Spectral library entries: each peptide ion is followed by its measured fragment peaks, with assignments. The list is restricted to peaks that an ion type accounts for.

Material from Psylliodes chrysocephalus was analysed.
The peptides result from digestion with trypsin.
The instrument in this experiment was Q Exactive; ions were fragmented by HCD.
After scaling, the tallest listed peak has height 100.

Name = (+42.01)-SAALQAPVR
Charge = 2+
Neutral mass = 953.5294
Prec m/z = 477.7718
mass/charge|relative abundance|Ion
70.066|10|P immonium
72.081|13|V immonium
86.097|72|L/I immonium
102.055|6|a1+
143.081|6|int(AA)
157.134|13|int(AL-CO)
175.119|22|y1+
183.076|76|b2-H2O+
185.129|10|int(AL)
197.128|7|int(PV)
201.087|57|b2+
242.149|9|int(LQ)
244.128|12|a3+
254.113|6|b3-H2O+
272.124|100|b3+
313.186|5|int(ALQ)
342.211|5|y6++
354.212|8|y3-NH3+
371.240|27|y3+
385.207|11|b4+
442.277|61|y4+
553.309|12|y5-NH3+
570.337|72|y5+
683.421|41|y6+
754.460|10|y7+
END
Confidence: 99%

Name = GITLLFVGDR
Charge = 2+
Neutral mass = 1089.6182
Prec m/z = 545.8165
mass/charge|relative abundance|Ion
86.097|79|L/I immonium
120.081|100|F immonium
143.118|52|a2+
171.113|28|b2+
175.119|28|y1+
187.144|25|int(IT-CO)
197.129|6|int(IT-H2O)
199.181|19|int(LL-CO)
215.139|24|int(IT)
227.176|9|int(LL)
254.150|26|b3-H2O+
272.160|27|b3+
328.224|4|int(ITL)
347.167|16|y3+
357.251|4|a4+
367.235|19|b4-H2O+
385.245|11|b4+
446.235|23|y4+
593.305|63|y5+
706.388|55|y6+
819.474|16|y7+
920.519|20|y8+
END
Confidence: 99%

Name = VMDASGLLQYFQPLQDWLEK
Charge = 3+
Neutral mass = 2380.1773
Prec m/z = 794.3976
mass/charge|relative abundance|Ion
171.113|3|int(GL)
183.149|12|int(PL-CO)
203.121|21|a2+
211.143|7|int(PL)
231.116|7|b2+
242.150|12|int(LQ)
244.092|3|int(QD)
258.144|8|y2-H2O+
283.143|7|int(YF-CO)
284.196|5|int(GLL)
292.130|3|int(QY)
311.138|8|int(YF)
339.202|9|int(QPL)
346.142|9|b3+
389.236|5|y3+
439.197|7|int(QYF)
454.230|10|int(PLQD)
514.774|24|y8++
561.232|2|b6+
569.796|7|y9-H2O++
575.318|9|y4+
640.308|6|int(PLQDW)
656.311|3|b7-H2O+
674.313|14|b7+
690.340|10|y5+
753.387|5|int(PLQDWL)
787.397|8|b8+
801.368|3|y6-NH3+
818.404|15|y6+
897.443|6|b9-H2O+
915.457|17|b9+
931.486|9|y7+
1028.541|100|y8+
1078.522|11|b10+
1138.583|5|y9-H2O+
1139.570|19|y9-NH3+
1156.589|8|y9+
1303.678|10|y10+
1466.718|7|y11+
END
Confidence: 99%